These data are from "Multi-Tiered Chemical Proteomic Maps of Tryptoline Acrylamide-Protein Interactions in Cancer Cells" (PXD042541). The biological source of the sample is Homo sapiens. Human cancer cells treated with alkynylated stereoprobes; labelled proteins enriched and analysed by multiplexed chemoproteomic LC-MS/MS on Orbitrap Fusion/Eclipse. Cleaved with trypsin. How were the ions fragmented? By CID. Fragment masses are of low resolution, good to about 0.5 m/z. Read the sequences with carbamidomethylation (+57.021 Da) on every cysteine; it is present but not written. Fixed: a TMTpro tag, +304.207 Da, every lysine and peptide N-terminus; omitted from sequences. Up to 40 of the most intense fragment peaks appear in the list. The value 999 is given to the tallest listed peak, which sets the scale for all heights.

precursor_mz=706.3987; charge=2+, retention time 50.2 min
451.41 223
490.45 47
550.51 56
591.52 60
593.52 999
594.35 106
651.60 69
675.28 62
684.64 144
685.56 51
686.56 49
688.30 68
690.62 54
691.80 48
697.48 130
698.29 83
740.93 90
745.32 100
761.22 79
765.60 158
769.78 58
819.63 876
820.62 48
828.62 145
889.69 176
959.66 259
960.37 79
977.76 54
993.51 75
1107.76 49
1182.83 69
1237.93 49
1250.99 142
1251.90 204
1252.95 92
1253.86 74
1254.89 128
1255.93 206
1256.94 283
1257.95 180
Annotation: 593.52: y5 | 490.45: b2 | 591.52: b3 | 819.63: b5 | 977.76: b7 | 959.66: b7-H2O | 960.37: b7-NH3 | 1107.76: b8-NH3 | 697.48: parent-H2O++ | 594.35: y5 13C | 820.62: b5 13C
Rank 1: GQTLDGTFLR (probable, 95%)
Mods: only the fixed ones; Formula: C56[13C]7H103N15[15N]2O19; Calculated monoisotopic mass: 1410.7792 Da; Mass error: +2.6 ppm; Bond coverage: 4 of 9; Protein match: Uncharacterized protein C15orf39 (C15orf39, Q6ZRI6); Protein positions: 183-192; Neutral mass: 1410.783 Da